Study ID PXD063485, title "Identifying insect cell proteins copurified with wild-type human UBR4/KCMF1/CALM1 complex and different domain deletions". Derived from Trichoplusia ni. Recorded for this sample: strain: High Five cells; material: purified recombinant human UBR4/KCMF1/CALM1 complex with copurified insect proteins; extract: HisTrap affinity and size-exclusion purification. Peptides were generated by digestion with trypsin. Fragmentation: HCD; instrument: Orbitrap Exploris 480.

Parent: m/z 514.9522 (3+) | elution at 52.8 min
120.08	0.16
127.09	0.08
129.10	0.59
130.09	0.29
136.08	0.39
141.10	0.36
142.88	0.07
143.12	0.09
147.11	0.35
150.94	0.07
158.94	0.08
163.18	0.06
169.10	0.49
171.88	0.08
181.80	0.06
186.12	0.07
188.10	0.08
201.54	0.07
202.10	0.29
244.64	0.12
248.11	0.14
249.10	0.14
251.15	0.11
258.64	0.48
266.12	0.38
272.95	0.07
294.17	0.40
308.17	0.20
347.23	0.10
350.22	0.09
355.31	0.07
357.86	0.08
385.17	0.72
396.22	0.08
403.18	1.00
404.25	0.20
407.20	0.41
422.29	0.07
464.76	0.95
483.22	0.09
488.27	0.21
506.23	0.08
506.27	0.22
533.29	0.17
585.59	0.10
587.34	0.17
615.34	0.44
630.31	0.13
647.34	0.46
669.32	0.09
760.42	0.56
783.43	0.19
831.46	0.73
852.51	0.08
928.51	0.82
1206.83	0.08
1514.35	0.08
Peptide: HQHLVPALNEGSLK
ID confidence: 0.99
Also possible: nothing close
Mods: none | Elemental formula: C68H111N21O20 | Calculated monoisotopic mass: 1541.8314 Da | Precursor neutral mass: 1541.835 Da
Interpreted peaks: 147.11 is y1 | 347.23 is y3 | 404.25 is y4 | 533.29 is y5 | 647.34 is y6 | 760.42 is y7 | 831.46 is y8 | 928.51 is y9 | 464.76 is y9++ | 266.12 is b2 | 403.18 is b3 | 202.10 is b3++ | 258.64 is b4++ | 615.34 is b5 | 308.17 is b5++ | 783.43 is b7 | 129.10 is y1-H2O | 130.09 is y1-NH3 | 630.31 is y6-NH3 | 248.11 is b2-H2O | 249.10 is b2-NH3 | 385.17 is b3-H2O | 587.34 is a5 | 141.10 is internal-PA-CO | 169.10 is internal-PA | 251.15 is internal-HL | 350.22 is internal-HLV | 396.22 is internal-PALN